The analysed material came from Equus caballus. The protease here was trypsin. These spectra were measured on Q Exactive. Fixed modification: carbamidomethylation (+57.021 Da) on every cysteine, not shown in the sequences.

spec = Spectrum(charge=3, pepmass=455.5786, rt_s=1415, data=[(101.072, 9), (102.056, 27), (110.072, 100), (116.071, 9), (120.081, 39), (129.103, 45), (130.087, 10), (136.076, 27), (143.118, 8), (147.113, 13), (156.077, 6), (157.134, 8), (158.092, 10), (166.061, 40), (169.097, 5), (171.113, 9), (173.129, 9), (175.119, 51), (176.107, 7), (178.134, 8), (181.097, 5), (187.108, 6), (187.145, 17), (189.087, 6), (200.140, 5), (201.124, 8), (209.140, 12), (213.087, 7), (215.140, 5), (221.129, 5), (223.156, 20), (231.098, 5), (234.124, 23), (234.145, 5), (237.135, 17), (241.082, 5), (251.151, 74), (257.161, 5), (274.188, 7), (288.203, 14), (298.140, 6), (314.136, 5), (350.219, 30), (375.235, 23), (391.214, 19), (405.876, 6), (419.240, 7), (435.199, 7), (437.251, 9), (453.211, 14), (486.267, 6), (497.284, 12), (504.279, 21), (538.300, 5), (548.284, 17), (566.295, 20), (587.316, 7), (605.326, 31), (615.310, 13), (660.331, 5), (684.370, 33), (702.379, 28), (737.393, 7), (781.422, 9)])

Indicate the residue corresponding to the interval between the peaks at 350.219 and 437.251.
Gap 87.032: serine (S), residue mass 87.032.

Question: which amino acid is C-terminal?
R = arginine.

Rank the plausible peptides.
IHVSEPPTETVR - 99%

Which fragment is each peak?
imm H: 110.07
b2: 251.15
y1: 175.12
y6-H2O: 684.37
y5: 605.33
b3: 350.22
y6: 702.38
imm E: 102.06
y3: 375.24
y4: 504.28
a2: 223.16
b5: 566.30
y7-H2O++: 391.21
int HV: 237.14
b5-H2O: 548.28
int HVSE: 453.21
int HV-CO: 209.14
y1-NH3: 158.09
b4: 437.25
y7-H2O: 781.42
int TV-CO: 173.13
int TV: 201.12
y2: 274.19
b4-H2O: 419.24
y5-H2O: 587.32
int TE-H2O: 213.09
y4-H2O: 486.27
int VS: 187.11
int VS-H2O: 169.10
y2-NH3: 257.16
int SEP: 314.14
a5: 538.30
int TE: 231.10

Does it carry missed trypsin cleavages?
It has none.

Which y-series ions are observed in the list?
y1, y2, y3, y4, y5 and y6.

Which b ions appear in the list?
b2, b3, b4 and b5.